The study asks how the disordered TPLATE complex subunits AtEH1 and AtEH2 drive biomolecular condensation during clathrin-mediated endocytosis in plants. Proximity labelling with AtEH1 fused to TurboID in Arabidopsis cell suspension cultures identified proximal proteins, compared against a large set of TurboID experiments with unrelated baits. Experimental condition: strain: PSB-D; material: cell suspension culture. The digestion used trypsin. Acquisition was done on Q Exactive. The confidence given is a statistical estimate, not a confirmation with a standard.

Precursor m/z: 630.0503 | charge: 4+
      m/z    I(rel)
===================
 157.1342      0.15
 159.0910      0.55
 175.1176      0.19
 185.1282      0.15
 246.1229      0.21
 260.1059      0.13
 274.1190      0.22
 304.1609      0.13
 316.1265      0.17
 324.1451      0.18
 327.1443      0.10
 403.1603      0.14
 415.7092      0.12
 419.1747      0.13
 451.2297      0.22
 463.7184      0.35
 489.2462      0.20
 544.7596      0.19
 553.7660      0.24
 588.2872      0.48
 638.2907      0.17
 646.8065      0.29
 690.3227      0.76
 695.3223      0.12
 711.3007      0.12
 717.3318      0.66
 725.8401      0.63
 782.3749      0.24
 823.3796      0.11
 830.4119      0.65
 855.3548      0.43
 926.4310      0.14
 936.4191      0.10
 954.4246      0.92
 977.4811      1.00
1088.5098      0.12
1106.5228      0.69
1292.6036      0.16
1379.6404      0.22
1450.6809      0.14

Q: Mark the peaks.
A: 175.1176 y1 +R, 304.1609 y2 +E, 451.2297 y3 +F, 588.2872 y4 +H, 717.3318 y5 +E, 830.4119 y6 +L, 415.7092 y6^2, 977.4811 y7 +F, 489.2462 y7^2, 1106.5228 y8 +E, 553.7660 y8^2, 1292.6036 y9 +W, 646.8065 y9^2, 1379.6404 y10 +S, 690.3227 y10^2, 1450.6809 y11 +A, 725.8401 y11^2, 782.3749 y12^2 +I, 260.1059 b2 +MQ, 711.3007 b5 +WHQ, 855.3548 b7 +SG, 954.4246 b8 +V, 1088.5098 y8-18, 544.7596 y8-18^2, 638.2907 y9-17^2, 419.1747 b7-18^2, 936.4191 b8-18, 926.4310 a8, 157.1342 int IA-28, 185.1282 int IA, 246.1229 int SW-28, 274.1190 int SW, 316.1265 int WE, 324.1451 int WH, 403.1603 int SWE, 159.0910 imm W

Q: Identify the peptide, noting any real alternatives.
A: MQWHQSGVIASWEFLEHFER (prob. 99%)

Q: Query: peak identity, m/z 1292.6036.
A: That's y9 at m/z 1292.6036, in other words the last 9 residues (WEFLEHFER), charge 1+.

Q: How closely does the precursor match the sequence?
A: That is an error of +1.0 ppm, since the calculated m/z is 630.0497.

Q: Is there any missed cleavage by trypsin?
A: No missed sites.

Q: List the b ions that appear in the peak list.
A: b2, b5, b7 and b8.